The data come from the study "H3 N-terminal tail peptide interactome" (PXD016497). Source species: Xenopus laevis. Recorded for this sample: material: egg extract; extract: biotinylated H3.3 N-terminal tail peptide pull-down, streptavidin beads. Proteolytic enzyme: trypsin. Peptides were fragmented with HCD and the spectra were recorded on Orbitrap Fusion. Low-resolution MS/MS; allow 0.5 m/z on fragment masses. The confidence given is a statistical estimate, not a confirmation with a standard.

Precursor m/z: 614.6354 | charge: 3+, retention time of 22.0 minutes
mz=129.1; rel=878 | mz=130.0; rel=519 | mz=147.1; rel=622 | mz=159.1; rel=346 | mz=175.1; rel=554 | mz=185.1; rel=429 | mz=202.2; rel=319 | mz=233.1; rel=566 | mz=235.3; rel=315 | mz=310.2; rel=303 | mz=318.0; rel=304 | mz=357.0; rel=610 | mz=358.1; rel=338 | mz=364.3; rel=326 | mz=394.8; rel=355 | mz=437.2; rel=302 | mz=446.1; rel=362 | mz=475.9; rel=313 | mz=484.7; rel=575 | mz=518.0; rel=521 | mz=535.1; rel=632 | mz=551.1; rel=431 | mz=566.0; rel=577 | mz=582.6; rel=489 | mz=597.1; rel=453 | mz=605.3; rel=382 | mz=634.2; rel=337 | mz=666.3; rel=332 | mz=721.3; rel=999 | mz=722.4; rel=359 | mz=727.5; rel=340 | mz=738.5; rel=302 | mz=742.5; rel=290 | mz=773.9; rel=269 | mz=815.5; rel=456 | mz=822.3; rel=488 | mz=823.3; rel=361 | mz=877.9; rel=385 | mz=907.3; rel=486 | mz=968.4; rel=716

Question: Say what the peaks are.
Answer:
m/z 175.1: y1
m/z 535.1: y4
m/z 634.2: y5
m/z 721.3: y6
m/z 822.3: y7
m/z 742.5: y13^2
m/z 877.9: y16^2
m/z 202.2: b2

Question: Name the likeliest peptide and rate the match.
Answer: SNGVIHNANITSVNMDR
Posterior probability: 99%

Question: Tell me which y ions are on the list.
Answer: y1, y4, y5, y6, y7, y13 and y16.

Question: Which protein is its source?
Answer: Kinesin-like protein KIF2C (kif2c, Q91636), residues 20 to 36; number of other genes with the same peptide: 2.